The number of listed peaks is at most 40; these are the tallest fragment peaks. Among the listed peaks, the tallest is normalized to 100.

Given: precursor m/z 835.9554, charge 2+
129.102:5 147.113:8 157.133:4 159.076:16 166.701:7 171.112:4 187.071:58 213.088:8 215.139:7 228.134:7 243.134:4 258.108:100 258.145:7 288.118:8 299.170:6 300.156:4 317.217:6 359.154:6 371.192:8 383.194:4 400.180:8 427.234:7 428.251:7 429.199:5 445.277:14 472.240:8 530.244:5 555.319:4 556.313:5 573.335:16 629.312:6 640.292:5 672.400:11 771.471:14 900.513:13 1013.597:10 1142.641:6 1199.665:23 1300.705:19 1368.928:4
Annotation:
mz,ion
147.113,y1+ +K
317.217,y3+ +AV
445.277,y4+ +Q
573.335,y5+ +Q
672.400,y6+ +V
771.471,y7+ +V
900.513,y8+ +E
1013.597,y9+ +L
1142.641,y10+ +E
1199.665,y11+ +G
1300.705,y12+ +T
187.071,b2+ +DA
258.108,b3+ +A
371.192,b4+ +L
472.240,b5+ +T
129.102,y1-H2O+
428.251,y4-NH3+
556.313,y5-NH3+
640.292,b7-H2O+
159.076,a2+
171.112,int(AV)
215.139,int(LT)
228.134,int(VQ)
243.134,int(EL)
288.118,int(TGE)
299.170,int(QAV)
300.156,int(GEL)
429.199,int(GELE)
Best candidate: DAALTGELEVVQQAVK
Estimated confidence: 99%
Modified residues: none | Calculated monoisotopic mass: 1669.8887 Da | Precursor error: +4.5 ppm | Bond coverage: 13 of 15 | Protein's organism: Homo sapiens | Order not shown by the fragments: D1-A2, A14-V15

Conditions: The specimen is from Homo sapiens. The sample: clinical group: histologically normal; time: adult; material: heart; extract: basic reversed-phase peptide fractionation; method: basic reversed-phase fractionation, LTQ Orbitrap Velos; fraction: 01. Fragmentation: HCD.